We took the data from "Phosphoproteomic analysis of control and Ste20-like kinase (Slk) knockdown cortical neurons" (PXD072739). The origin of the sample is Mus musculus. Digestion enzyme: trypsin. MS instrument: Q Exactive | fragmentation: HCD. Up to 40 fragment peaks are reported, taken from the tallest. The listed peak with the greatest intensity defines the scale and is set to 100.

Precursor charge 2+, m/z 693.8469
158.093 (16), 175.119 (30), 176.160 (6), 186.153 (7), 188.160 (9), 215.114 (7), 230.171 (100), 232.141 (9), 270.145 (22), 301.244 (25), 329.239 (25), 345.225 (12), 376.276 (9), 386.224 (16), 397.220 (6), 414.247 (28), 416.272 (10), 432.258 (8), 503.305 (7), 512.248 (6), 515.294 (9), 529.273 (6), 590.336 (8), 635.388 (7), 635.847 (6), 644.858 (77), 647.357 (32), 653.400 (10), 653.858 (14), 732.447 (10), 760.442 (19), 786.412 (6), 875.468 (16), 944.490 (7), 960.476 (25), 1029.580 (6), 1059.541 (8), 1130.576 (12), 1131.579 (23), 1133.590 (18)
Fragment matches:
158.093	y1-NH3
175.119	y1
215.114	y2-NH3
230.171	intact tag
232.141	y2
301.244	a1
329.239	b1
345.225	y3
414.247	y4-H3PO4
416.272	b2
503.305	b3
529.273	y5-H3PO4
590.336	b4
644.858	p-H3PO4^2+
647.357	b5
732.447	a6
760.442	b6
786.412	y8-H3PO4
875.468	b7
944.490	b8-H3PO4
960.476	y10-H3PO4
Call: (tmt)-VSSSGLDS(ph)LGR 0.99
Modifications: a TMT 6/10/11-plex tag on the N-terminus and phosphorylation on S8
Calculated mass: 1385.6755 Da
Error: +2.7 ppm
Protein's organism: Mus musculus
Precursor neutral mass: 1385.679 Da